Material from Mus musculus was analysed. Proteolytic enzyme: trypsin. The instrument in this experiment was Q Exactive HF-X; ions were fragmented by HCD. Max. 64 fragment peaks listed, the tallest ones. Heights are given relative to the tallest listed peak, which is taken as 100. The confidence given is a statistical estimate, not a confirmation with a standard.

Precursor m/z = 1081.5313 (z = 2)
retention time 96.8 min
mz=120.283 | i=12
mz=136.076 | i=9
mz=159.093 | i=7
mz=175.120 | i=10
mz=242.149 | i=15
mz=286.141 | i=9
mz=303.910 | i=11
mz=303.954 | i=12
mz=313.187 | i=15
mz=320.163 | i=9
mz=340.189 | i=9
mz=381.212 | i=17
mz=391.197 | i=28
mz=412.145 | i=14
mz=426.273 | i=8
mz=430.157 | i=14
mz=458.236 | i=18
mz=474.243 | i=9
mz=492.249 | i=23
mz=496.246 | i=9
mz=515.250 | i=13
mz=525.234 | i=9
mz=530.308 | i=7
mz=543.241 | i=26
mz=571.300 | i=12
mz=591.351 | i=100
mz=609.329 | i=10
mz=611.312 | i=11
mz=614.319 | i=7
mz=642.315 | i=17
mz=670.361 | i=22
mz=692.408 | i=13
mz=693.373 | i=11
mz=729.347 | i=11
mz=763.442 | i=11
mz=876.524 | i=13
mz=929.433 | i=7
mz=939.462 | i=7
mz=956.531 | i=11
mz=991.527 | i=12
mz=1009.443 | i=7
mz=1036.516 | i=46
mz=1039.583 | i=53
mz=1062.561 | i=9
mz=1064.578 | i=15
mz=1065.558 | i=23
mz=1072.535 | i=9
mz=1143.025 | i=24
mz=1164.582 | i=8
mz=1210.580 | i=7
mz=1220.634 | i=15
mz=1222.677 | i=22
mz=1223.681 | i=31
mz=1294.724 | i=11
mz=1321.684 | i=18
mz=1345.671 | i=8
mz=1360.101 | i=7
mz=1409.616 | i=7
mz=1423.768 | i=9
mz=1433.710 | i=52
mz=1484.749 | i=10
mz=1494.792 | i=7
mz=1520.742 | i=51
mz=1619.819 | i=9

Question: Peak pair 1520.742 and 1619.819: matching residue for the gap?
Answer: Between the peaks lies a gap of 99.077, matching valine (V), for which the residue mass is 99.068.

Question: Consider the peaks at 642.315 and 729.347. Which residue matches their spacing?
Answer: The residue mass of serine (S) is 87.032, which matches the gap of 87.032.

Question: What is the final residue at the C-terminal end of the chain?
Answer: K (lysine).

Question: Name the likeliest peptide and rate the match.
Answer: AADGDLVSPATQPC[+57.0215]AVLDSFK - 99%

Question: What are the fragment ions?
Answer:
286.14: internal GDL
381.21: y3
412.15: b5-H2O
430.16: b5
496.25: y4
515.25: a6
525.23: b6-H2O
543.24: b6
609.33: y5
614.32: a7
642.32: b7
729.35: b8
939.46: y8
1036.52: y9
1072.54: precursor-H2O²⁺
1164.58: y10
1433.71: y13
1520.74: y14
1619.82: y15